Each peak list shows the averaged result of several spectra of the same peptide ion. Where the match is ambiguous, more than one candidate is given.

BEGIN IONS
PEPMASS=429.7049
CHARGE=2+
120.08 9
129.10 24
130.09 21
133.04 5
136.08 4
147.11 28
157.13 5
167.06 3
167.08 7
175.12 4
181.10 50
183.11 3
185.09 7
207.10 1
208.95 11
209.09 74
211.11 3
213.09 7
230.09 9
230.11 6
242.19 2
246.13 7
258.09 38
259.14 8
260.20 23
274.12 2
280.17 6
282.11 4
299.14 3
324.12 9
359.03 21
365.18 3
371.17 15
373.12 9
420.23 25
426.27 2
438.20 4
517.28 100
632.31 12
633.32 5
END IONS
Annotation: y1+ at 147.11, y2+ at 260.20, y3+ at 420.23, y4+ at 517.28, y4++ at 259.14, y5+ at 632.31, y6++ at 365.18, y1-H2O+ at 129.10, y1-NH3+ at 130.09, y2-H2O+ at 242.19, b2-H2O+ at 209.09, b3-H2O+ at 324.12, PD-CO internal at 185.09, PD internal at 213.09, PC(cam)-CO internal at 230.09, C(cam)L-CO internal at 246.13, PC(cam) internal at 258.09, C(cam)L internal at 274.12, PC(cam)L internal at 371.17, DPC(cam) internal at 373.12, immonium C(cam) at 133.04
Candidate sequences:
1. EPDPC(cam)LK (prob. 99%)
Intensity explained: 74%
Bond coverage: 6 of 6
Protein: Serpin B12 (SERPINB12, Q96P63)
Taxon: Homo sapiens
Stretches of unproven order: none

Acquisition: Species: Homo sapiens. Fragmentation: HCD.